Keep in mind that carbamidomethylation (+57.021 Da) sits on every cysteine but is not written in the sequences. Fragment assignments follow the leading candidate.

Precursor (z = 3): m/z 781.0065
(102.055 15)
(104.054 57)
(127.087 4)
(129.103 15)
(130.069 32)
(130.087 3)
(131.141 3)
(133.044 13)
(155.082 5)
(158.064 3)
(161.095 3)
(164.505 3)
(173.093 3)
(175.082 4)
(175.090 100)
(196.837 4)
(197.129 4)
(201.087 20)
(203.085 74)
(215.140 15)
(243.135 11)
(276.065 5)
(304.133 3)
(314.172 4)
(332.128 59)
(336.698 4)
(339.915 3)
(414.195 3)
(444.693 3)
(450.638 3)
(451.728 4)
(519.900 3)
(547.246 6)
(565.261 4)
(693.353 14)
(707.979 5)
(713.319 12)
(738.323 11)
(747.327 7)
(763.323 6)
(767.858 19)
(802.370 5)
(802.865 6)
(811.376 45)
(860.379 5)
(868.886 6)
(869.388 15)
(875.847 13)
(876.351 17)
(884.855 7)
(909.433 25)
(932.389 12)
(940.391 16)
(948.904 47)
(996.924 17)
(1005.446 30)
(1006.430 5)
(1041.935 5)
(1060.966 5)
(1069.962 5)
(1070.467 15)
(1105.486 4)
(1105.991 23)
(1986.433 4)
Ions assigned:
ion	m/z
y3++ +SDK	175.09
y6 +SRT	693.35
y8 +SE	909.43
y13++	767.86
y14++ +S	811.38
y15++ +D	868.89
y16++ +C	948.90
y17++ +L	1005.45
y18++ +E	1069.96
y19++ +A	1105.49
b2 +MA	203.09
b3 +E	332.13
b17++	996.92
y1-H2O	129.10
y1-NH3	130.09
y14-H2O++	802.37
y14-NH3++	802.87
y15-NH3++	860.38
y16-NH3++	940.39
y18-H2O++	1060.97
a3	304.13
internal AE-CO	173.09
internal AE	201.09
internal EL-CO	215.14
internal EL	243.14
internal CD	276.07
internal AEL	314.17
internal PREQDS	713.32
imm(E)	102.06
imm(M)	104.05
imm(C(cam))	133.04
Call: MAELCDSPREQDSESRTSDK
Posterior probability: 99%
Chemical formula: C90H149N29O40S2
Mass error: +0.8 ppm
Protein: Caspase-8 (Casp8, O89110)
Position in protein: 207-226
Taxon: Mus musculus
Order not shown by the fragments: P8-D12, S13-E14, S15-T17, S18-K20

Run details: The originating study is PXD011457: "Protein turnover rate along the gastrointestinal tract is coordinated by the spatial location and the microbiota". Species of origin: Mus musculus. Experimental condition: fraction: SAX fraction pH 3. Protein digestion was performed with trypsin. Peptide fragmentation: HCD.